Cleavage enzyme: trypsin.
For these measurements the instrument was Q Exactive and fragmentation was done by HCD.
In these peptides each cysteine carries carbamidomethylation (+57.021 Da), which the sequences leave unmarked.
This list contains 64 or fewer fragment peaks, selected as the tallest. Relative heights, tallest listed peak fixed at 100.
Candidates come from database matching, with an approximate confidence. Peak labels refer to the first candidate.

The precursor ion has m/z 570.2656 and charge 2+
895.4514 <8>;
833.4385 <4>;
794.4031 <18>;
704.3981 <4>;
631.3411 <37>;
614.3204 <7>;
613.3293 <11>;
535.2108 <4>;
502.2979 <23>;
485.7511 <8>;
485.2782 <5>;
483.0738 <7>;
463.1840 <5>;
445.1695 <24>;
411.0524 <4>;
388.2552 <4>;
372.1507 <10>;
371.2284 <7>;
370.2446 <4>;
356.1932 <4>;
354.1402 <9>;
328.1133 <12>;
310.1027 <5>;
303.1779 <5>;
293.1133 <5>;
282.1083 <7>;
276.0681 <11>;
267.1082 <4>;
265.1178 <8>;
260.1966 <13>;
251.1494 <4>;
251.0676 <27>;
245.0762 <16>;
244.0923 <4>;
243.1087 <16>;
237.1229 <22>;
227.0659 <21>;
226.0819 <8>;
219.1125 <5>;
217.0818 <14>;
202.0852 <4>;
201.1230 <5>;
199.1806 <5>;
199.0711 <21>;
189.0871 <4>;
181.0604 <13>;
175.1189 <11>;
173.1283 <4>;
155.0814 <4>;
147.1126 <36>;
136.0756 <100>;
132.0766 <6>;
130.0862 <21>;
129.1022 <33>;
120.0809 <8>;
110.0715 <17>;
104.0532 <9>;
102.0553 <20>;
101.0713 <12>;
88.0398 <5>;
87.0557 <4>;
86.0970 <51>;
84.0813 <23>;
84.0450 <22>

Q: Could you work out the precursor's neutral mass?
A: That works out to 1138.517 Da: (m/z − 1.00728) × 2.

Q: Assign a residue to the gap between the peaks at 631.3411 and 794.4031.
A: Here the gap is 163.0620, a match for tyrosine (Y) with its residue mass of 163.0633.

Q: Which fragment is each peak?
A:
mz,ion
147.11,y1+ +K
260.20,y2+ +I
388.26,y3+ +Q
502.30,y4+ +N
631.34,y5+ +E
794.40,y6+ +Y
895.45,y7+ +T
245.08,b2+ +ED
129.10,y1-H2O+
130.09,y1-NH3+
370.24,y3-H2O+
371.23,y3-NH3+
613.33,y5-H2O+
227.07,b2-H2O+
328.11,b3-H2O+
102.06,a1+
217.08,a2+
226.08,int(EN-H2O)
237.12,int(TY-CO)
243.11,int(NQ)
244.09,int(EN)
265.12,int(TY)
293.11,int(YE)
354.14,int(ENQ-H2O)
356.19,int(NQI)
372.15,int(ENQ)
535.21,int(YENQ)
84.05,immonium E-H2O
84.08,immonium K-NH3
86.10,immonium L/I
87.06,immonium N
88.04,immonium D
101.07,immonium Q
136.08,immonium Y

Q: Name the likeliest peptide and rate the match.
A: EDTYENQIK (0.99)

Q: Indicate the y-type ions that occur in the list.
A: y1, y2, y3, y4, y5, y6 and y7.

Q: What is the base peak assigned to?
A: For m/z 136.0756, the assignment is immonium Y: the immonium ion of tyrosine.

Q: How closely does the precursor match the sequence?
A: Theoretical m/z = 570.2644, thus error = +2.1 ppm.

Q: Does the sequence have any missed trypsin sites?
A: None present.